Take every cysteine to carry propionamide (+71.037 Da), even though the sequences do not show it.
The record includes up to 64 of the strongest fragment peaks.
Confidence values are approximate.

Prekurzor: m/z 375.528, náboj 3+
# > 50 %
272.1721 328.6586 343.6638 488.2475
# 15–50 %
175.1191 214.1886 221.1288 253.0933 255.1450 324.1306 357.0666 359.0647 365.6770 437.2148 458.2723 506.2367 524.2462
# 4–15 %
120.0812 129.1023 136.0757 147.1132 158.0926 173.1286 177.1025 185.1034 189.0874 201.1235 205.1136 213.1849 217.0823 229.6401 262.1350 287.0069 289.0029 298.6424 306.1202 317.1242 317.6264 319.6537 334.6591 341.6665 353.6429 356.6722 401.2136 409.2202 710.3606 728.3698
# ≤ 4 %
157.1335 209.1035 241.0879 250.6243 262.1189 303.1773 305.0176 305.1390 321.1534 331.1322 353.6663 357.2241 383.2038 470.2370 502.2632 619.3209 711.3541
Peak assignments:
* 158.09 = y1-NH3+
* 173.13 = int IS-CO
* 175.12 = y1+
* 189.09 = int SE-CO
* 201.12 = int IS
* 209.10 = int HA
* 217.08 = int SE
* 253.09 = b2+
* 255.15 = y2-NH3+
* 272.17 = y2+
* 306.12 = b3-H2O+
* 324.13 = b3+
* 383.20 = y3-H2O+
* 401.21 = y3+
* 409.22 = a4+
* 437.21 = b4+
* 470.24 = y4-H2O+
* 488.25 = y4+
* 506.24 = b5-H2O+
* 524.25 = b5+
* 619.32 = b6-H2O+
Top candidate: DHAISLSEPR 0.99
Modifications: none
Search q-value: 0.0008
Protein's organism: Homo sapiens
Neutral mass: 1123.562 Da
Order taken from the database: D1-H2

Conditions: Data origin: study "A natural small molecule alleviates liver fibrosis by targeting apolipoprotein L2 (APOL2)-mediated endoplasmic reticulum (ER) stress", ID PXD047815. The specimen is from Homo sapiens. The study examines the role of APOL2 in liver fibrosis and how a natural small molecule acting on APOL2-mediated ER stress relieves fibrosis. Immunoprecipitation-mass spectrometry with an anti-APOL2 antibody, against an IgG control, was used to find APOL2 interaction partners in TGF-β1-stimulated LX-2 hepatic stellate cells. Experimental condition: strain: LX-2; material: cell lysate; treatment: TGF-β1. Proteolysis was carried out with trypsin. Instrument: Q Exactive, HCD.